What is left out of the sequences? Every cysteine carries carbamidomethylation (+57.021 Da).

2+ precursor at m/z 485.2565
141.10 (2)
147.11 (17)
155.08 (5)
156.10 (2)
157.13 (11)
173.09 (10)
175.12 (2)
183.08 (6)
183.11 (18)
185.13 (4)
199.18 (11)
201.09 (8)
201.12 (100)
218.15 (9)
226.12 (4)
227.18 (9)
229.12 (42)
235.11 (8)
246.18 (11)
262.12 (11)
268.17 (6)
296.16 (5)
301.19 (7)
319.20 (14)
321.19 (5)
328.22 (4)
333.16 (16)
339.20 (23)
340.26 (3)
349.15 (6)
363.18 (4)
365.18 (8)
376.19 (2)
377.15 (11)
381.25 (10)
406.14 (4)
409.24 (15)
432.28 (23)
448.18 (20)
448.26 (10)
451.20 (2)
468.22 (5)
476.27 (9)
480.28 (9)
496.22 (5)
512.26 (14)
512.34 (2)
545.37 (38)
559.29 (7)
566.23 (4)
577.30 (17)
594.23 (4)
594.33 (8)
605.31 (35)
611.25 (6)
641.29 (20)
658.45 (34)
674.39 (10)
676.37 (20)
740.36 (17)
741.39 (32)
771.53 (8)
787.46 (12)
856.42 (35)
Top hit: IDFNAYVK
How sure: 99%
Modifications: none
Precursor error: +1.8 ppm
Intensity explained: 41%
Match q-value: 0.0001
Measured neutral mass: 968.498 Da
Annotated peaks: [(147.11, "y1"), (201.12, "a2"), (229.12, "b2"), (246.18, "y2"), (333.16, "int(FNA)"), (349.15, "int(NAY)"), (376.19, "b3"), (377.15, "int(DFN)"), (409.24, "y3"), (448.18, "int(DFNA)"), (480.28, "y4"), (496.22, "int(FNAY)"), (577.30, "y5-NH3"), (594.33, "y5"), (741.39, "y6"), (856.42, "y7")]
Looks chimeric with: DLVEFM[Oxidation]AK, charge 2, m/z 484.74; its peaks: y2 218.15, y3 365.18, y4 512.26, y5 641.29, y6 740.36

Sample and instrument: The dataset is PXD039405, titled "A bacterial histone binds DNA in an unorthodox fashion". Sample details: organism: Bdellovibrio bacteriovorus; material: cells; extract: whole cell extract; method: Q Exactive, HCD, 120 min gradient. The proteins were cleaved with trypsin. Precursor fragmentation: HCD.